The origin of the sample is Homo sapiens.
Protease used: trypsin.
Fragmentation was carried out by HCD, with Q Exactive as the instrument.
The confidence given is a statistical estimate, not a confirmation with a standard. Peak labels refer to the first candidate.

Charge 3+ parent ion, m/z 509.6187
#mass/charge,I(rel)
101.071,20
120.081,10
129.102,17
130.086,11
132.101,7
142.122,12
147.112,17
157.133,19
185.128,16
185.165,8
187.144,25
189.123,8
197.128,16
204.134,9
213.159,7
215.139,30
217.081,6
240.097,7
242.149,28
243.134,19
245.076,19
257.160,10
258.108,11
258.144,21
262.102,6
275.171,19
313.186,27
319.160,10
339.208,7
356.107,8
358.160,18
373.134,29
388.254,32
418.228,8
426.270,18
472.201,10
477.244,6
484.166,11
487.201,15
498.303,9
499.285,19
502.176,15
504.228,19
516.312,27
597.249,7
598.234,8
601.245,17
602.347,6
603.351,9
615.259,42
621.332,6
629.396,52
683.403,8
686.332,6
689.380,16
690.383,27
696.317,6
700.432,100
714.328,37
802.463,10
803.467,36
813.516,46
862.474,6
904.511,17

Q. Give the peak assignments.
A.
101.071 → immonium Q
129.102 → y1-H2O
130.086 → y1-NH3
147.112 → y1
157.133 → internal-LA-CO
185.128 → internal-LA
185.165 → internal-VL-CO
213.159 → internal-VL
215.139 → a2
217.081 → internal-ED-CO
240.097 → internal-EQ-H2O
242.149 → internal-LQ
243.134 → b2
245.076 → internal-ED
257.160 → y2-H2O
258.108 → internal-EQ
258.144 → y2-NH3
275.171 → y2
313.186 → internal-ALQ
358.160 → b3
373.134 → internal-DEQ
388.254 → y3
426.270 → internal-LALQ
472.201 → internal-DEQV
487.201 → b4
498.303 → y4-H2O
499.285 → y4-NH3
502.176 → internal-EDEQ
516.312 → y4
597.249 → b5-H2O
598.234 → b5-NH3
615.259 → b5
629.396 → y5
683.403 → y6-NH3
686.332 → a6
696.317 → b6-H2O
700.432 → y6
714.328 → b6
813.516 → y7

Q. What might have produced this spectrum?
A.
  IEDEQVLALQLQK, very strong

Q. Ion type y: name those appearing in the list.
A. y1, y2, y3, y4, y5, y6 and y7.

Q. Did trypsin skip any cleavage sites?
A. No, none.

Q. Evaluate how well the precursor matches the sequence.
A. The computed m/z is 509.6190; the error is therefore -0.6 ppm.